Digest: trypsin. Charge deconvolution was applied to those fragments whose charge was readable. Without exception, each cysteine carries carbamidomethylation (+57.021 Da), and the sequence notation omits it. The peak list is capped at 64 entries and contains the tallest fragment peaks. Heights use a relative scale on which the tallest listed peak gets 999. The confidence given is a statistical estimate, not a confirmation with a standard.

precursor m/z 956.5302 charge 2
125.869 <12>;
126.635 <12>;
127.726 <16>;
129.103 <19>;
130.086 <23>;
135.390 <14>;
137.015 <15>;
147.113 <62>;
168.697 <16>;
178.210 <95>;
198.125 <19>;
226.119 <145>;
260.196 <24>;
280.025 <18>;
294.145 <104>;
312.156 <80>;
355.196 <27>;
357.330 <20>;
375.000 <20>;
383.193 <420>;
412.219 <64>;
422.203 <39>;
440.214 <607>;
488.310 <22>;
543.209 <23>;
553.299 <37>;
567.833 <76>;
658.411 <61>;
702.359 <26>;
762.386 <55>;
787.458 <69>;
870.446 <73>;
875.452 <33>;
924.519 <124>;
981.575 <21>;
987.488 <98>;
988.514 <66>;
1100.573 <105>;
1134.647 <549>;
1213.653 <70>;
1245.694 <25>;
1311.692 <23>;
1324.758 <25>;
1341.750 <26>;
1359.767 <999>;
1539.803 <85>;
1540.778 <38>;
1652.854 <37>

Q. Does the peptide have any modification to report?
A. Yes, it is modified: cyclisation to pyroglutamate on the N-terminus.

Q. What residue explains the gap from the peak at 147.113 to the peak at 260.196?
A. The distance between the peaks is 113.083, which fits the residue mass of leucine or isoleucine (L/I), 113.084.

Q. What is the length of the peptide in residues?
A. The peptide is 18 residues long.

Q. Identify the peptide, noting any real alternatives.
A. [-17.0265]-QTVAGLPQPIHEGIDILK
ID confidence: almost certain

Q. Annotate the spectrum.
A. 147.113 [y(1)]; 260.196 [y(2)]; 488.310 [y(4)]; 658.411 [y(6)]; 787.458 [y(7)]; 924.519 [y(8)]; 1134.647 [y(10)]; 567.833 [y(10)²⁺]; 1359.767 [y(12)]; 312.156 [b(3)]; 383.193 [b(4)]; 440.214 [b(5)]; 553.299 [b(6)]; 875.452 [b(9)]; 1311.692 [b(13)]; 1539.803 [b(15)]; 1652.854 [b(16)]; 129.103 [y(1)-H2O]; 130.086 [y(1)-NH3]; 1245.694 [y(11)-NH3]; 1341.750 [y(12)-H2O]; 294.145 [b(3)-H2O]; 422.203 [b(5)-H2O]; 355.196 [a(4)]; 412.219 [a(5)]; 198.125 [internal-PQ-CO]; 226.119 [internal-PQ]; 702.359 [internal-PQPIHE]